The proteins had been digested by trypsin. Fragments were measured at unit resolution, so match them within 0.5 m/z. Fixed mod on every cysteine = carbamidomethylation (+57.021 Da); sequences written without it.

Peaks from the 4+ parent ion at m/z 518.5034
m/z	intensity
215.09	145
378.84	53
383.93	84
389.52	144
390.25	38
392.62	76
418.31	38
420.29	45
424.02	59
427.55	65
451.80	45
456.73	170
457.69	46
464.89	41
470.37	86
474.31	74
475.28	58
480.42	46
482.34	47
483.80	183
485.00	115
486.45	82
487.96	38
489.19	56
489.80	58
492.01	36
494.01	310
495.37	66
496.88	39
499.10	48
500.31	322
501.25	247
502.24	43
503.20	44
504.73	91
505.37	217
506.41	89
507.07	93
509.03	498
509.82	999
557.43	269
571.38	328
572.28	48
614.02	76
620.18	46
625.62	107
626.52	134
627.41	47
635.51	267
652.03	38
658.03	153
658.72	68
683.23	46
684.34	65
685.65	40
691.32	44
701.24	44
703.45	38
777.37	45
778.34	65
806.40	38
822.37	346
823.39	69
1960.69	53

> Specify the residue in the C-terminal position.
Lysine (K).

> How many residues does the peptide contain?
A total of 20 residues.

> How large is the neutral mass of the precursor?
2069.984 Da. Working: subtract the proton mass 1.00728 from the m/z, then multiply by 4.

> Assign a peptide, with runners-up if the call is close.
#1 VPSSGADSTQSDTHTEKPVK - 99%

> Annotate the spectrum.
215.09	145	b5++
378.84	53	unassigned
383.93	84	unassigned
389.52	144	unassigned
390.25	38	unassigned
392.62	76	unassigned
418.31	38	unassigned
420.29	45	unassigned
424.02	59	y11+++
427.55	65	unassigned
451.80	45	unassigned
456.73	170	b10-H2O++
457.69	46	unassigned
464.89	41	unassigned
470.37	86	y8++
474.31	74	unassigned
475.28	58	unassigned
480.42	46	unassigned
482.34	47	unassigned
483.80	183	unassigned
485.00	115	unassigned
486.45	82	unassigned
487.96	38	unassigned
489.19	56	unassigned
489.80	58	unassigned
492.01	36	unassigned
494.01	310	unassigned
495.37	66	unassigned
496.88	39	unassigned
499.10	48	b6+
500.31	322	b11-H2O++
501.25	247	unassigned
502.24	43	unassigned
503.20	44	unassigned
504.73	91	unassigned
505.37	217	unassigned
506.41	89	unassigned
507.07	93	unassigned
509.03	498	b11++
509.82	999	unassigned
557.43	269	unassigned
571.38	328	y10++
572.28	48	unassigned
614.02	76	unassigned
620.18	46	unassigned
625.62	107	y18+++
626.52	134	y11-H2O++
627.41	47	unassigned
635.51	267	y11++
652.03	38	unassigned
658.03	153	y19+++
658.72	68	unassigned
683.23	46	unassigned
684.34	65	unassigned
685.65	40	unassigned
691.32	44	unassigned
701.24	44	unassigned
703.45	38	unassigned
777.37	45	unassigned
778.34	65	unassigned
806.40	38	unassigned
822.37	346	y15++
823.39	69	unassigned
1960.69	53	unassigned

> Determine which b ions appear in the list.
b5, b6 and b11.

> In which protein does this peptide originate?
Caspase-7 (CGI_10028038, K1R8W6), residues 107 to 126.